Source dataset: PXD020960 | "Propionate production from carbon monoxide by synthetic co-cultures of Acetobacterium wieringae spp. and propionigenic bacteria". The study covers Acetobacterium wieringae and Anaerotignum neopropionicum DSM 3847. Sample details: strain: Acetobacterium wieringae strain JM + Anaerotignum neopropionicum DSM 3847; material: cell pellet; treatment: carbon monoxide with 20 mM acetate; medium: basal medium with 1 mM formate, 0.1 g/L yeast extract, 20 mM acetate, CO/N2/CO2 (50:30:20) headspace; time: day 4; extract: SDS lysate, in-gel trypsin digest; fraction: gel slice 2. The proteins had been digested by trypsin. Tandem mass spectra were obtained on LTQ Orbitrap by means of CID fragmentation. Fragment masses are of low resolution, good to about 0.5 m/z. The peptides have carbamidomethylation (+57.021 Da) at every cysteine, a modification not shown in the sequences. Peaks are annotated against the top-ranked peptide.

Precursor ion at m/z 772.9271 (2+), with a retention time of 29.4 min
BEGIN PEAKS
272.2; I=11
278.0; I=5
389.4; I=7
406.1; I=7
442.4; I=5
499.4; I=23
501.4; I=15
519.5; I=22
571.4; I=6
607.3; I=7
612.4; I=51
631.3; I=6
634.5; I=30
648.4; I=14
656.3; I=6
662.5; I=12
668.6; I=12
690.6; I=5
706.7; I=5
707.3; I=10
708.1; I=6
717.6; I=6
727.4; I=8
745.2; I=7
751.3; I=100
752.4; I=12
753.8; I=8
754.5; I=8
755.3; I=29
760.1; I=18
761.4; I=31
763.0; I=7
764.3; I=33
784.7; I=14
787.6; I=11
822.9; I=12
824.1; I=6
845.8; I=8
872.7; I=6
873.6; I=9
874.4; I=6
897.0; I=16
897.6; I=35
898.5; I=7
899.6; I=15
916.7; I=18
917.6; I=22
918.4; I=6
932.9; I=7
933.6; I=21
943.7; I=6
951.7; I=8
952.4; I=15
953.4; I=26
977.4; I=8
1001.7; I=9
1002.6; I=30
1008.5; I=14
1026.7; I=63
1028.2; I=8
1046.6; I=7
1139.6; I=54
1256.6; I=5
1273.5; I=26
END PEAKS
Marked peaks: y2 (272.2) | b2 (278.0) | b3-NH3 (389.4) | b3 (406.1) | y4 (442.4) | y5 (499.4) | b4-H2O (501.4) | b4 (519.5) | y6 (612.4) | b5-NH3 (631.3) | y12 2+ (634.5) | b5 (648.4) | y7 (727.4) | b6 (761.4) | p-H2O 2+ (764.3) | y8 (784.7) | y9 (897.6) | y9 iso1 (898.5) | b8 (933.6) | y10 (1026.7) | b9 (1046.6) | y11 (1139.6) | b12 (1273.5)
Plausible peptides:
1. YNKLELGDIGGIPR [0.99]
Bond coverage: 10 of 13
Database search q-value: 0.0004
Observed mass: 1543.840 Da